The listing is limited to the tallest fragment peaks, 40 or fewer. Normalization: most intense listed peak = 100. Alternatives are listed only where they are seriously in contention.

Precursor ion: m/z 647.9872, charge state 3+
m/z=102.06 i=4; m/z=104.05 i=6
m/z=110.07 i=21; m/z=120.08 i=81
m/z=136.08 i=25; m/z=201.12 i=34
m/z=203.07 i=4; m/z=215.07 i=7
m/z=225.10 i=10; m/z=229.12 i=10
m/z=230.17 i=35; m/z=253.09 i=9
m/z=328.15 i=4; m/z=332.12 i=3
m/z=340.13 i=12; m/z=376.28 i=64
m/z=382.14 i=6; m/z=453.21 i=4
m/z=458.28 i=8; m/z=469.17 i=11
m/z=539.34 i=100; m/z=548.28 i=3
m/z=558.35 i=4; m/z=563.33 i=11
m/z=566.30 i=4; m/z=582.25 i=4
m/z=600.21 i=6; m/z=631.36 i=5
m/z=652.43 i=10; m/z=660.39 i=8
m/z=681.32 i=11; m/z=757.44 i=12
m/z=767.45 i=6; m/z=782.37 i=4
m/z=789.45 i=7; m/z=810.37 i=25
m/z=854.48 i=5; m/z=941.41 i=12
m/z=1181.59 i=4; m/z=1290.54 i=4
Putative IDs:
1. DLISHDEMFSDIYK[TMT6plex]: 99%
Chemical formula: C84[13C]4H133N18[15N]O28S | Calculated monoisotopic mass: 1940.9393 Da | Precursor mass error: +0.3 ppm | Matched intensity: 86% | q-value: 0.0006 | Protein match: Translationally-controlled tumor protein (TPT1, P13693) | Location: 6-19 | Measured neutral mass: 1940.940 Da
Fragment ions:
102.06,imm. E
104.05,imm. M
110.07,imm. H
120.08,imm. F
136.08,imm. Y
201.12,a2+
203.07,int. SD
225.10,int. SH
229.12,b2+
230.17,tag ion
253.09,int. HD
340.13,int. SHD
376.28,y1+
382.14,int. HDE
453.21,int. ISHD
469.17,int. SHDE
539.34,y2+
548.28,b5-H2O+
566.30,b5+
652.43,y3+
681.32,b6+
767.45,y4+
782.37,a7+
810.37,b7+
854.48,y5+
941.41,b8+
1290.54,b11+

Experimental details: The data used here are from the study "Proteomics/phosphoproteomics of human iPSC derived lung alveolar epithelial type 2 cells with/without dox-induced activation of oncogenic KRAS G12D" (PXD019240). The biological source of the sample is Homo sapiens. Recorded for this sample: strain: iPSC line with NKX2-1 GFP and SFTPC tdTomato reporters; material: iPSC-derived alveolar epithelial type 2 cells; genotype: doxycycline-inducible KRAS G12D in AAVS1; extract: whole proteome; tmt mix: doxycycline vs vehicle. Peptides were generated by digestion with trypsin. The instrument used was Q Exactive HF-X. Where isotope peaks gave a fragment's charge, it was converted to its singly charged m/z.